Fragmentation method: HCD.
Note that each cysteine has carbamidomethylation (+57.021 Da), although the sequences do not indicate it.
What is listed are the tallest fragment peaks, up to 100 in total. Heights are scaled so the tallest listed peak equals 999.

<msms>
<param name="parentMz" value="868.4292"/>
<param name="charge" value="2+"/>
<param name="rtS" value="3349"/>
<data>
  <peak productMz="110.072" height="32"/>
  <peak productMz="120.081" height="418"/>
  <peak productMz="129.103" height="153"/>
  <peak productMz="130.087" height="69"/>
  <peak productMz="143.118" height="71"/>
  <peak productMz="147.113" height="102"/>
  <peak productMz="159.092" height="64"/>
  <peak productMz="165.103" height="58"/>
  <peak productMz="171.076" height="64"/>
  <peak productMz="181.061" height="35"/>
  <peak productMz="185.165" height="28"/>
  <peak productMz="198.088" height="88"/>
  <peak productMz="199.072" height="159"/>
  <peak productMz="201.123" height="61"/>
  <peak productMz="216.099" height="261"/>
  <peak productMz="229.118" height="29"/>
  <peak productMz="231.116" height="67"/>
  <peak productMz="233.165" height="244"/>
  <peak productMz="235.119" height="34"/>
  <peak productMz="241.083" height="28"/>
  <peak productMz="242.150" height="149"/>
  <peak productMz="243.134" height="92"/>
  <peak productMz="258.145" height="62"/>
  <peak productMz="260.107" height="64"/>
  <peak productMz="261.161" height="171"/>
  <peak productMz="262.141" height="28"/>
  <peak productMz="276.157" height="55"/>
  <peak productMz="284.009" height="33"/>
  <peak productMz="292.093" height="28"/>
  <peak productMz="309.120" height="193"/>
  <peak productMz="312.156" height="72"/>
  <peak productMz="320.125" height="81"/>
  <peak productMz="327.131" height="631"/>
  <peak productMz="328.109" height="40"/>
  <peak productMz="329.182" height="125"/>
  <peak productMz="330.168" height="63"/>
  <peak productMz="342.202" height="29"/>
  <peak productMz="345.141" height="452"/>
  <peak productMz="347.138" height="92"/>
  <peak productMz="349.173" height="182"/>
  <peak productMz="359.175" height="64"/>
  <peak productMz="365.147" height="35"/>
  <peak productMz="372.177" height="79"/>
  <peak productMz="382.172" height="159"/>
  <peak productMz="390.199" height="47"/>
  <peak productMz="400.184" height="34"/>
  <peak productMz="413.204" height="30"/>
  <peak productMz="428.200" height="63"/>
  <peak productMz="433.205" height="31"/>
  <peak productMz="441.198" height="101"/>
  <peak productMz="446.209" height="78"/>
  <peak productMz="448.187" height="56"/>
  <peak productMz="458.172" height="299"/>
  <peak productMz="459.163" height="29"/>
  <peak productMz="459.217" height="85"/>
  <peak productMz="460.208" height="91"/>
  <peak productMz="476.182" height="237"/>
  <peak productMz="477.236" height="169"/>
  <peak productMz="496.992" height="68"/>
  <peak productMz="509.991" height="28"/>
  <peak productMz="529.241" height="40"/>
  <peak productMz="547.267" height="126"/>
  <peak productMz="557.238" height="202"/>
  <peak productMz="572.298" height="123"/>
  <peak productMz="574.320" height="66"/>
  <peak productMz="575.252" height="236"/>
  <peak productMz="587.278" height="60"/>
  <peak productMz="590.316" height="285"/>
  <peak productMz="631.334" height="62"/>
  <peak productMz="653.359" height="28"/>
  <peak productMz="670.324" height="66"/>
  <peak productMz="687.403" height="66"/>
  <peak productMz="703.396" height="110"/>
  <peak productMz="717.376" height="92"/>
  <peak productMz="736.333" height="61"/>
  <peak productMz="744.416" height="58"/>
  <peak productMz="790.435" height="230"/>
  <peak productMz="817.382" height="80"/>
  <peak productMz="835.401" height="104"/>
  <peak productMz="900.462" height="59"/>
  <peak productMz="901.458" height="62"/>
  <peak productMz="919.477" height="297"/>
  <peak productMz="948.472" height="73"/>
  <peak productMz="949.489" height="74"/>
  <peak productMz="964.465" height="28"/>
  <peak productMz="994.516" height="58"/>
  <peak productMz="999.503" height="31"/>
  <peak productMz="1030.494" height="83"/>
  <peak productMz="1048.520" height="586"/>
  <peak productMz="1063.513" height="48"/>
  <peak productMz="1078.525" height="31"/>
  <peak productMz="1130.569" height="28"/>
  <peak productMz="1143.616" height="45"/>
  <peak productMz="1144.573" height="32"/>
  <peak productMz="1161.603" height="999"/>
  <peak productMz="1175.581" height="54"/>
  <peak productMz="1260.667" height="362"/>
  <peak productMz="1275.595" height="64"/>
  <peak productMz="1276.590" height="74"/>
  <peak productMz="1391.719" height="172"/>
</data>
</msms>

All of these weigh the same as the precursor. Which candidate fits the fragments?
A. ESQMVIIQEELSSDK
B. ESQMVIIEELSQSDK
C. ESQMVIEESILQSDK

Candidate C. Matched b and y fragment ions: 10 for A, 11 for B and 16 for C.

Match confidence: 0.99
Fragment annotation: 129.103 [y1-H2O]; 130.087 [y1-NH3]; 147.113 [y1]; 198.088 [SQ-H2O internal]; 199.072 [b2-H2O]; 201.123 [SI internal]; 216.099 [SQ internal]; 231.116 [MV internal]; 242.150 [LQ internal]; 243.134 [IE internal]; 260.107 [QM internal]; 262.141 [y2]; 312.156 [ESI-H2O internal]; 327.131 [b3-H2O]; 329.182 [LQS internal]; 330.168 [ESI internal]; 342.202 [VIE internal]; 345.141 [b3]; 347.138 [SQM internal]; 349.173 [y3]; 359.175 [QMV internal]; 372.177 [IEE internal]; 446.209 [SQMV internal]; 448.187 [a4]; 458.172 [b4-H2O]; 459.217 [y4-H2O]; 460.208 [y4-NH3]; 476.182 [b4]; 477.236 [y4]; 557.238 [b5-H2O]; 575.252 [b5]; 590.316 [y5]; 670.324 [b6-H2O]; 703.396 [y6]; 790.435 [y7]; 817.382 [b7]; 901.458 [y8-H2O]; 919.477 [y8]; 1048.520 [y9]; 1144.573 [y10-NH3]; 1161.603 [y10]; 1260.667 [y11]; 1391.719 [y12]